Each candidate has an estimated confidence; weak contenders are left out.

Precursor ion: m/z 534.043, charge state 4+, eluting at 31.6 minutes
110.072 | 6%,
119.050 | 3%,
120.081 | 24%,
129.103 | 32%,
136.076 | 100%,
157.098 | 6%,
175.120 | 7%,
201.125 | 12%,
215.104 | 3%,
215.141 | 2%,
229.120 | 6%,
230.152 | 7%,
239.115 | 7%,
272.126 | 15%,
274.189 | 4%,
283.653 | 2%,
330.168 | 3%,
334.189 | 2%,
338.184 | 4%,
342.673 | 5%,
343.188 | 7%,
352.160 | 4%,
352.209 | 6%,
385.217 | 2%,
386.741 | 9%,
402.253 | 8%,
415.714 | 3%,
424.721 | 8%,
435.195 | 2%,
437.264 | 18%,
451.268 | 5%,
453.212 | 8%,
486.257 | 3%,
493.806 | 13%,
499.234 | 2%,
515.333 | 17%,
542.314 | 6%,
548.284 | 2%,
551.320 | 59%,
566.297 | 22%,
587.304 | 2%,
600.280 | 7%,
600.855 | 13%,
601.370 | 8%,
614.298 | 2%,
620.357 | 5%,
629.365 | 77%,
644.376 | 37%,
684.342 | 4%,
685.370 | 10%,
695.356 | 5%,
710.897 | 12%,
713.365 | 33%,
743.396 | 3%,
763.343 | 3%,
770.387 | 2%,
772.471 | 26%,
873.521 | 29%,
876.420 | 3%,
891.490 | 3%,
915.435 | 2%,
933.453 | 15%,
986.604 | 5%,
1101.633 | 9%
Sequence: ITHVDFYGVDLTKEIQVR
Confidence in the match: secure
Mods: none | Chemical formula: C97H153N25O29 | Monoisotopic mass: 2132.1266 Da | Backbone bonds with an ion: 14 of 17 | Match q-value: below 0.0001 | Protein match: Large ribosomal subunit protein bL25 (rplY, A0A4P6HIM1) | Neutral mass: 2132.143 Da
Matched peaks: Imm-H (110.072); Imm-F (120.081); int GV-CO (129.103); Imm-Y (136.076); int GV (157.098); y1 (175.120); int DL-CO (201.125); int VD (215.104); b2 (215.141); int DL (229.120); int TK (230.152); int TH (239.115); int GVD (272.126); y2 (274.189); b5^2 (283.653); int DLT (330.168); b3-H2O (334.189); int THV (338.184); y6^2 (386.741); y7^2 (437.264); b4 (451.268); int THVD (453.212); y8^2 (493.806); int HVDF (499.234); y4 (515.333); y9-H2O^2 (542.314); b5-H2O (548.284); y9^2 (551.320); b5 (566.297); y10^2 (600.855); y11-H2O^2 (620.357); y11^2 (629.365); y5 (644.376); a6 (685.370); b6-H2O (695.356); y12^2 (710.897); b6 (713.365); y6 (772.471); y7 (873.521); b8-H2O (915.435); b8 (933.453); y8 (986.604); y9 (1101.633)

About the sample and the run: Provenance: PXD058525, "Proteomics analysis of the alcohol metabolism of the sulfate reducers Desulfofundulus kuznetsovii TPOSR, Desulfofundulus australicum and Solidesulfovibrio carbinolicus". Sample conditions: material: cells; genotype: wild type; treatment: electron donor: ethanol; dose: 20 mM; medium: sulfate basal medium with cobalt and vitamin B12; time: mid-exponential phase. The proteins had been digested by trypsin. Tandem mass spectra were obtained on Orbitrap Exploris 480 by means of HCD fragmentation.